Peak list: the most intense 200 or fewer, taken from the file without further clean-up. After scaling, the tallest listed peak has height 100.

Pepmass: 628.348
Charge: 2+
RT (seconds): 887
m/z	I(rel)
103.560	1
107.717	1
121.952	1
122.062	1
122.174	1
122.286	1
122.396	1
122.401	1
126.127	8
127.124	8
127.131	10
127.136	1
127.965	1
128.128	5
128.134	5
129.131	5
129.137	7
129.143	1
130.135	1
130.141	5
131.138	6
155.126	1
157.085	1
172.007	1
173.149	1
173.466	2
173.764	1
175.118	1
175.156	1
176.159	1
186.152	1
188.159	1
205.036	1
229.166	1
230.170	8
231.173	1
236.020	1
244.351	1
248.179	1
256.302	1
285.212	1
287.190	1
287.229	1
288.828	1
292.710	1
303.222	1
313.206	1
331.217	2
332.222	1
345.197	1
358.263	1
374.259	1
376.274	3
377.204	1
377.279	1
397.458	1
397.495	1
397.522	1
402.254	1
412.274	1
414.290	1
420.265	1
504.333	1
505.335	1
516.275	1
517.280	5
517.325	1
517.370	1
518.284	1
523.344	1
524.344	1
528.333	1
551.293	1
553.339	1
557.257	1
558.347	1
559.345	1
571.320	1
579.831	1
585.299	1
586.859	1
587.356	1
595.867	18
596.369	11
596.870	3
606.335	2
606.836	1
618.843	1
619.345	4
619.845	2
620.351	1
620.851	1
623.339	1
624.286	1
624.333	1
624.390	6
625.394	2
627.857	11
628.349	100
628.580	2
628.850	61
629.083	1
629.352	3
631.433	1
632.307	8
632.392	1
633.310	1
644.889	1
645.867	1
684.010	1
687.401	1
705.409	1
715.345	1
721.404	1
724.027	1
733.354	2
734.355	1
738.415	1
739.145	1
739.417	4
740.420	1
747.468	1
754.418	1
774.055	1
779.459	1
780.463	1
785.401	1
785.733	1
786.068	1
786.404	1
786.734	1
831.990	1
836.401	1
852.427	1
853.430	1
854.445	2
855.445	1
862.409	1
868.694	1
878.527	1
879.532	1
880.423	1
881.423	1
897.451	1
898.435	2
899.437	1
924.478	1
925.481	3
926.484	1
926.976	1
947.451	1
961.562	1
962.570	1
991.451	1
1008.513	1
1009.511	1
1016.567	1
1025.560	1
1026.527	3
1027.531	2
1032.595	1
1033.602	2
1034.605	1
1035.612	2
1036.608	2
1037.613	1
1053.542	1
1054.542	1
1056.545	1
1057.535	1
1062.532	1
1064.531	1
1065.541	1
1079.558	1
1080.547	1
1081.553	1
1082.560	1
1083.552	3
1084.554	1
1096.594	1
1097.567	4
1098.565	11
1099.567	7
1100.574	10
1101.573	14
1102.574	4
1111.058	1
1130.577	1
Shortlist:
  [+229.1629]-TADDTFK[+229.1629] 0.99
Elemental formula: C50[13C]8H92N10[15N]2O18
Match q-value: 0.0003
Fragment assignments:
y1 376.274
y2 523.344
y3 624.390
y4 739.417
y5 854.445
y6 925.481
b1 331.217
b2 402.254
b3 517.280
b4 632.307
b5 733.354
b6 880.423
y1-H2O 358.263
y2-H2O 505.335
y4-H2O 721.404
b5-H2O 715.345
b6-H2O 862.409
a1 303.222
a2 374.259
a6 852.427
prec-H2O 2+ 619.345
prec 2+ 628.349
whole tag 230.170
tag reporter 126.127
tag reporter 127.124
tag reporter 127.131
tag reporter 127.136
tag reporter 128.128
tag reporter 128.134
tag reporter 129.131
tag reporter 129.137
tag reporter 129.143
tag reporter 130.135
tag reporter 130.141
tag reporter 131.138
whole tag isotope 231.173
b1 isotope 332.222
y1 isotope 377.279
b3 isotope 518.284
y2 isotope 524.344
prec-H2O 2+ isotope 619.845
prec-H2O 2+ 2nd isotope 620.351
prec-H2O 2+ 3rd isotope 620.851
y3 isotope 625.394
prec 2+ isotope 628.850
prec 2+ 2nd isotope 629.352
b4 isotope 633.310
b5 isotope 734.355
y4 isotope 740.420
y5 isotope 855.445
b6 isotope 881.423
y6 isotope 926.484

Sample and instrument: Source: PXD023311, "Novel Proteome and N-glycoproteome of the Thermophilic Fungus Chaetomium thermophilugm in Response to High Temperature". Organism: Thermochaetoides thermophila. Experimental condition: strain: CGMCC 3.17990; material: mycelium; medium: CCM medium; time: 3 days growth; temperature: 30, 50 and 55 °C mixed in one TMT set; fraction: 8. The digest was prepared with trypsin. Spectra were acquired by HCD fragmentation; the instrument was Q Exactive Plus.